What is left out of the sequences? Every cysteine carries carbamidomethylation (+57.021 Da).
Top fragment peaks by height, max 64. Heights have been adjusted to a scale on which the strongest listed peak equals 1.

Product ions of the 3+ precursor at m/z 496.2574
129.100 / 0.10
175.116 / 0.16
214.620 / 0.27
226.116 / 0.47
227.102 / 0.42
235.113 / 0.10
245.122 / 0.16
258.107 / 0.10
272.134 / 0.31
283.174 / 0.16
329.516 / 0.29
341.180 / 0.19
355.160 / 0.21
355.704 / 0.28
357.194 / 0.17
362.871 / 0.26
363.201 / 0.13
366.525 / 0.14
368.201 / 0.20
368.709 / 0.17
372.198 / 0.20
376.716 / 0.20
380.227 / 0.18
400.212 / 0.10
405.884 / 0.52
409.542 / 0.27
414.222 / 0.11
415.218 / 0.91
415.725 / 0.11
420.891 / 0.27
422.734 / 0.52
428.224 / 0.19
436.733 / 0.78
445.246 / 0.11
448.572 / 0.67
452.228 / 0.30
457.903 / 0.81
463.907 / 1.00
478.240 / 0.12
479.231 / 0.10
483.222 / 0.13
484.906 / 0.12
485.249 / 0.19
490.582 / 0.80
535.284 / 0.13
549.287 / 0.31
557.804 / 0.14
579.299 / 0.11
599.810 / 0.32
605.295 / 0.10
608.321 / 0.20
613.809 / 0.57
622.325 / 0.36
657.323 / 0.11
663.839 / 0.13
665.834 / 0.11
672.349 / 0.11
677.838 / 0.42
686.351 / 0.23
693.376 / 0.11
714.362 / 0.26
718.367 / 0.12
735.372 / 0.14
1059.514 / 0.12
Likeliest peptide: RDRPARHPQEQP
Match probability: 0.99
Modified residues: none
Chemical formula: C61H99N25O19
Monoisotopic mass: 1485.7549 Da
Intensity explained: 43%
Backbone bonds with an ion: 8 of 11
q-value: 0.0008
Protein match: Proline-rich protein 4 (PRR4, Q16378)
Species: Homo sapiens
Precursor neutral mass: 1485.750 Da
Order not fixed by the main ion series: P4-R6, P8-Q9
Peak annotations: {"y9+": 1059.514, "y10++ +R": 608.321, "y10+++": 405.884, "y11++ +D": 665.834, "b2+ +RD": 272.134, "b3++ +R": 214.620, "b6++ +PAR": 376.716, "b7++ +H": 445.246, "b9++ +PQ": 557.804, "b10++ +E": 622.325, "b11++ +Q": 686.351, "y2-H2O+": 226.116, "y2-NH3+": 227.102, "y3-H2O+": 355.160, "y4-H2O+": 483.222, "y10-NH3++": 599.810, "y11-NH3++": 657.323, "b5-NH3+": 579.299, "b6-NH3++": 368.201, "b7-NH3++": 436.733, "b9-NH3++": 549.287, "b10-NH3++": 613.809, "b11-NH3++": 677.838, "precursor-NH3+++": 490.582}

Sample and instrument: organism=Homo sapiens. Enzyme: none (no digestion step). MS/MS on Orbitrap Eclipse, fragmentation by HCD.